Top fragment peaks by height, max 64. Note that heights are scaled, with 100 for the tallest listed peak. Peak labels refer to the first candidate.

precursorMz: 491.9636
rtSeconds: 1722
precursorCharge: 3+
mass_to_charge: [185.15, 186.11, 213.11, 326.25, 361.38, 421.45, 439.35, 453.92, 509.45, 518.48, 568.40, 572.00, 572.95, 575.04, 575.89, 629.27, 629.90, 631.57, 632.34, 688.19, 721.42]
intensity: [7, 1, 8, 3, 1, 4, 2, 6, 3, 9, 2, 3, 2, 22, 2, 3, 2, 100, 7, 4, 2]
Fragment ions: 721.42 -> y6, 453.92 -> y8²⁺ +GQ, 518.48 -> y9²⁺ +E, 575.04 -> y10²⁺ +L, 631.57 -> y11²⁺ +I, 688.19 -> y12²⁺ +I, 213.11 -> b2 +VI, 326.25 -> b3 +I, 439.35 -> b4 +L, 568.40 -> b5 +E, 509.45 -> y9-H2O²⁺, 185.15 -> a2
Rank 1: VIILEGQPIHVQK 99%
PTMs: none
Calculated mass: 1472.8715 Da
Backbone bonds with an ion: 6 of 12
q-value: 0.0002
Neutral mass: 1472.869 Da

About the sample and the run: The sample is from Mycobacterium tuberculosis variant bovis BCG. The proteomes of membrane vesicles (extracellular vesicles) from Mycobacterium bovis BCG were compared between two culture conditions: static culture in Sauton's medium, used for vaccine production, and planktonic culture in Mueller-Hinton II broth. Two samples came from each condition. Sample conditions: strain: BCG; material: membrane vesicles; extract: SDS-PAGE in-gel tryptic digest. The protein sample was treated with trypsin for digestion. Spectra were acquired on LTQ Orbitrap Velos Pro. Low-resolution MS/MS; allow 0.5 m/z on fragment masses.